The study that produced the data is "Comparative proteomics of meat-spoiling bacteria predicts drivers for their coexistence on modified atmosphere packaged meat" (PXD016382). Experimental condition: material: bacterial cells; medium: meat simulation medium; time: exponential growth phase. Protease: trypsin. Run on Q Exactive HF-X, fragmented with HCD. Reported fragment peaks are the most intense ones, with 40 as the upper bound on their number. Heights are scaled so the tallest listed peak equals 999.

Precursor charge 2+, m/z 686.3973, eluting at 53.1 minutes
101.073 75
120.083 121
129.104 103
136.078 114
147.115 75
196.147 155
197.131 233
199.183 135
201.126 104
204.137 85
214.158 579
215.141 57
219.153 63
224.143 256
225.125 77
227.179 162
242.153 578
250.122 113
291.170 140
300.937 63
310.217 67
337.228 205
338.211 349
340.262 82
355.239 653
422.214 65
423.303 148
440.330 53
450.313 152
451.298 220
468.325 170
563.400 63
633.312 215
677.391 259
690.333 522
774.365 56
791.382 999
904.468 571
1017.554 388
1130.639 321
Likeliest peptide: QLLLITGPNMSGK
How sure: confident, 99%
Other candidates: n/a
Mods: none; Formula: C60H106N16O18S; Calculated mass: 1370.7592 Da; Precursor mass error: +15.2 ppm; Protein's organism: Brochothrix thermosphacta; Precursor neutral mass: 1370.780 Da
Interpreted peaks: a1+ = 101.073 | y1-H2O+ = 129.104 | y1+ = 147.115 | int IT-H2O = 197.131 | int LL-CO = 199.183 | y2+ = 204.137 | a2+ = 214.158 | int IT = 215.141 | b2-H2O+ = 224.143 | b2-NH3+ = 225.125 | int LL = 227.179 | b2+ = 242.153 | y3+ = 291.170 | b3-H2O+ = 337.228 | b3-NH3+ = 338.211 | int LLL = 340.262 | b3+ = 355.239 | y4+ = 422.214 | a4+ = 440.330 | b4-H2O+ = 450.313 | b4-NH3+ = 451.298 | b4+ = 468.325 | b5-H2O+ = 563.400 | y6+ = 633.312 | p-H2O++ = 677.391 | y7+ = 690.333 | y8+ = 791.382 | y9+ = 904.468 | y10+ = 1017.554 | y11+ = 1130.639